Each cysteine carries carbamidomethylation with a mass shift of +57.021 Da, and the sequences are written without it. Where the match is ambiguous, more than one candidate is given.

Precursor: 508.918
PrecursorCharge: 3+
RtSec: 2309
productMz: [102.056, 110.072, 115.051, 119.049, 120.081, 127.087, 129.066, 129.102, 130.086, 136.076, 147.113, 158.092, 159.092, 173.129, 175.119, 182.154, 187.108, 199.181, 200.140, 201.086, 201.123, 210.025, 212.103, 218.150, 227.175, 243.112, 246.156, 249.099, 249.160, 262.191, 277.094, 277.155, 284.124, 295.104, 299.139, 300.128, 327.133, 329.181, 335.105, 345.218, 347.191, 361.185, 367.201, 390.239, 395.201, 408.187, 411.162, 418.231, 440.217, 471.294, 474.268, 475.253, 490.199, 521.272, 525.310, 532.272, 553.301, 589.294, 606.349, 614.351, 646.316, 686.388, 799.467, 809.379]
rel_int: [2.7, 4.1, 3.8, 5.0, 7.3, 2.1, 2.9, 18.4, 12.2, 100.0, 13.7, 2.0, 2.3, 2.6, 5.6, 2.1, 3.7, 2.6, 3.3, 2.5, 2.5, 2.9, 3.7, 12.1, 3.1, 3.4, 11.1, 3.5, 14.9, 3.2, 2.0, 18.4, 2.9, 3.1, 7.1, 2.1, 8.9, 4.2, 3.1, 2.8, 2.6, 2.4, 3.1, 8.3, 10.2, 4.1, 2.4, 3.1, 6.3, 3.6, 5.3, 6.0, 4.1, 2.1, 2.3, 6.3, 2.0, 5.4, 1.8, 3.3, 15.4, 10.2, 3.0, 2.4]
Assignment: YLLYYYGGGGAEAK, probability 0.99
Elemental formula: C73H101N15O21; Calculated monoisotopic mass: 1523.7296 Da; Matched intensity: 69%; Bonds covered: 12 of 13; Neutral mass: 1523.732 Da; Stretches of unproven order: Y1-L2
Annotation: 136.08 is imm. Y; 129.10 is y1-18; 277.16 is b2; 646.32 is y8; 249.16 is a2; 147.11 is y1; 130.09 is y1-17; 218.15 is y2; 327.13 is internal-YY; 390.24 is b3; 299.14 is internal-YY-28; 440.22 is internal-LYY; 532.27 is y6; 475.25 is y5; 589.29 is y7; 329.18 is y3-18; 490.20 is internal-YYY; 115.05 is internal-GG; 200.14 is y2-18; 227.18 is internal-LL; 418.23 is y4; 129.07 is internal-GA; 102.06 is imm. E; 347.19 is y3; 199.18 is internal-LL-28; 201.12 is y2-17; 201.09 is internal-AE; 809.38 is y9; 525.31 is a4; 553.30 is b4

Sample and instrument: Sampled organism(s): Homo sapiens. The sample: material: ejaculated spermatozoa. The protein sample was treated with trypsin for digestion. How were the ions fragmented? By HCD.